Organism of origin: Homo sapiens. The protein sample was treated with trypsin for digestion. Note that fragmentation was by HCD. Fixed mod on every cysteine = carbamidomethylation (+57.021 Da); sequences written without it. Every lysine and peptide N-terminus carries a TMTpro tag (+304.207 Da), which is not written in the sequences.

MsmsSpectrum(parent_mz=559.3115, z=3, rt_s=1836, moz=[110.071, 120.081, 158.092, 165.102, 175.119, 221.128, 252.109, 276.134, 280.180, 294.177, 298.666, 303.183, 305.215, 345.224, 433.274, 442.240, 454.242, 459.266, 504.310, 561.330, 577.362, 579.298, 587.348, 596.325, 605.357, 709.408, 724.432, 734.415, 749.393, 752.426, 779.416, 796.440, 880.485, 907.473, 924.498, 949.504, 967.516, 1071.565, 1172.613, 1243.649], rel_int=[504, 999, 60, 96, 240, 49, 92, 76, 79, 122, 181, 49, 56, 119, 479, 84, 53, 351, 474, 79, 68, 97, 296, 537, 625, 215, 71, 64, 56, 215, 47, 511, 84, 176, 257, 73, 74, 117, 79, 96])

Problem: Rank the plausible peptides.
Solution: QATFQSLHNGLR
Estimated confidence: 99%
Not ruled out: nothing close

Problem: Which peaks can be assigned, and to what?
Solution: [(110.071, "H immonium"), (120.081, "F immonium"), (158.092, "y1-17"), (175.119, "y1"), (252.109, "internal HN"), (276.134, "internal FQ"), (298.666, "y5(2+)"), (305.215, "cleaved tag"), (345.224, "y3"), (433.274, "b1"), (442.240, "y4-17"), (454.242, "y8-17(2+)"), (459.266, "y4"), (504.310, "b2"), (577.362, "a3"), (579.298, "y5-17"), (587.348, "b3-18"), (596.325, "y5"), (605.357, "b3"), (709.408, "y6"), (724.432, "a4"), (734.415, "b4-18"), (752.426, "b4"), (779.416, "y7-17"), (796.440, "y7"), (880.485, "b5"), (907.473, "y8-17"), (924.498, "y8"), (949.504, "b6-18"), (967.516, "b6"), (1071.565, "y9"), (1172.613, "y10"), (1243.649, "y11")]

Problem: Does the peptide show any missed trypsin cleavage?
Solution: Count: 0.

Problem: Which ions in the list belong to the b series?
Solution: b1, b2, b3, b4, b5 and b6.

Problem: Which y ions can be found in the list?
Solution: y1, y3, y4, y5, y6, y7, y8, y9, y10 and y11.